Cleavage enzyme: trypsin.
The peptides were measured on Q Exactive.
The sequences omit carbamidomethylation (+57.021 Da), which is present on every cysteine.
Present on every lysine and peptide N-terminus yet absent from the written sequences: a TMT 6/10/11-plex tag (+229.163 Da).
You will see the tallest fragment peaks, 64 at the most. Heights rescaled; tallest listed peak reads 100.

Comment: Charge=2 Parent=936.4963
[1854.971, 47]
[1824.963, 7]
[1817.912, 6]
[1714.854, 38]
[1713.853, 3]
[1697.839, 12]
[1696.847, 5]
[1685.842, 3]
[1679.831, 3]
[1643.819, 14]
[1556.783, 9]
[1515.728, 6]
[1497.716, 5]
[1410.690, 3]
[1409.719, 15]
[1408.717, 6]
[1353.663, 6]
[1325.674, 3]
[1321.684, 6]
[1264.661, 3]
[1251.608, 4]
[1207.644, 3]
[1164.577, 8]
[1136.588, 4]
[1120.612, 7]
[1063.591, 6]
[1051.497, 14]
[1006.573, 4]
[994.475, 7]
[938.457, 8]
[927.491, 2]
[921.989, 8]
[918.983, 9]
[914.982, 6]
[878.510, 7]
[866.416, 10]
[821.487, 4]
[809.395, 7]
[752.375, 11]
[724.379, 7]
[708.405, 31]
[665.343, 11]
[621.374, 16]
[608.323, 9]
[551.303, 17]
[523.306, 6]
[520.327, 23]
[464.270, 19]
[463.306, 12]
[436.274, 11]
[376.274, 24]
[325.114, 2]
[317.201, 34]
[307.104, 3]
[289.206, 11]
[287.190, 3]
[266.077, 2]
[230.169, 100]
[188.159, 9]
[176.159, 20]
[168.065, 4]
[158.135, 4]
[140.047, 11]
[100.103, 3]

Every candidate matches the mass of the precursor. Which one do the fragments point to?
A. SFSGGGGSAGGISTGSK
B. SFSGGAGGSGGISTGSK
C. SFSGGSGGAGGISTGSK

Result: C, SFSGGSGGAGGISTGSK. Matched ions (b and y): 22 for A, 20 for B and 26 for C.

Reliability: 0.99
Annotated peaks: 376.274 -> y_1, 463.306 -> y_2, 520.327 -> y_3, 621.374 -> y_4, 708.405 -> y_5, 821.487 -> y_6, 878.510 -> y_7, 1006.573 -> y_9, 1063.591 -> y_10, 1120.612 -> y_11, 1207.644 -> y_12, 1264.661 -> y_13, 1321.684 -> y_14, 1408.717 -> y_15, 317.201 -> b_1, 464.270 -> b_2, 551.303 -> b_3, 608.323 -> b_4, 665.343 -> b_5, 752.375 -> b_6, 809.395 -> b_7, 866.416 -> b_8, 994.475 -> b_10, 1051.497 -> b_11, 1164.577 -> b_12, 1251.608 -> b_13, 289.206 -> a_1, 436.274 -> a_2, 523.306 -> a_3, 724.379 -> a_6, 1136.588 -> a_12, 927.491 -> prec-H2O^2+, 230.169 -> cleaved tag